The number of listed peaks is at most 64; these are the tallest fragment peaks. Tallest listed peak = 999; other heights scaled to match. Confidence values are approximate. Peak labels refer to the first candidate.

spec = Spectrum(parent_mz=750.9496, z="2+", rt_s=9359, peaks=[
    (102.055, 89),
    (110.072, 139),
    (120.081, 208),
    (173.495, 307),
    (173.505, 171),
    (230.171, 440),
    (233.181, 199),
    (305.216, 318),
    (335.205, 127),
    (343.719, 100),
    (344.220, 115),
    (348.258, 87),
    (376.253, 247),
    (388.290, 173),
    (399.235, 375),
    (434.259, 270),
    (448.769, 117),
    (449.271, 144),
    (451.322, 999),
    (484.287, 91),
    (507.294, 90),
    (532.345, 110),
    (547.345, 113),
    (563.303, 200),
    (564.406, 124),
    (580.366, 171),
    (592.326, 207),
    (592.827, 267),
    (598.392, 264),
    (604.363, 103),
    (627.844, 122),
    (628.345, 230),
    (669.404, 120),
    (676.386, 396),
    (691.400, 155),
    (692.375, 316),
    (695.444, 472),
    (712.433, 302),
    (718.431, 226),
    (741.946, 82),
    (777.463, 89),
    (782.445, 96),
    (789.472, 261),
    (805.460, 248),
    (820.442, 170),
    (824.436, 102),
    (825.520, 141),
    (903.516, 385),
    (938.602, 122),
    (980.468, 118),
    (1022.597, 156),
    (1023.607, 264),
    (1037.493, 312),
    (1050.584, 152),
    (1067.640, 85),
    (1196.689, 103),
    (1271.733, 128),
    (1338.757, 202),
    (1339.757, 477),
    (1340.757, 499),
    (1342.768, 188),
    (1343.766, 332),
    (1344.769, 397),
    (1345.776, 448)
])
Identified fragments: 451.322 y1; 598.392 y2; 712.433 y3; 825.520 y4; 938.602 y5; 1067.640 y6; 434.259 b1; 563.303 b2; 676.386 b3; 789.472 b4; 903.516 b5; 1050.584 b6; 741.946 precursor-H2O++; 102.055 imm E; 120.081 imm F; 305.216 cleaved tag
Proposed sequence: [TMTpro]-EELINFK[TMTpro] (prob. 0.99)
Elemental formula: C57[13C]14H115N11[15N]4O19 | Theoretical neutral mass: 1499.8845 Da | Error: +0.1 ppm | Intensity explained: 30% | Backbone bonds with an ion: 6 of 6 | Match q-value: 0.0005 | Protein: Sorting nexin-5 (Snx5, Q9D8U8) | Protein positions: 359-365 | Species: Mus musculus | Measured neutral mass: 1499.885 Da

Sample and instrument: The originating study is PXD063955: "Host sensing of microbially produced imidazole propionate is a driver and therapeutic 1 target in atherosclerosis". The biological source of the sample is Mus musculus. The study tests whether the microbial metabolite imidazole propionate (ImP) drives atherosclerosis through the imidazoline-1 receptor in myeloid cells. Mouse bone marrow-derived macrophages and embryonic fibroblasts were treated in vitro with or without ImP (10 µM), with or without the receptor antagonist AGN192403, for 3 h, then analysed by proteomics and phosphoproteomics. The proteins underwent trypsin digestion. The measurements used Orbitrap Fusion as the mass spectrometer and HCD for fragmentation.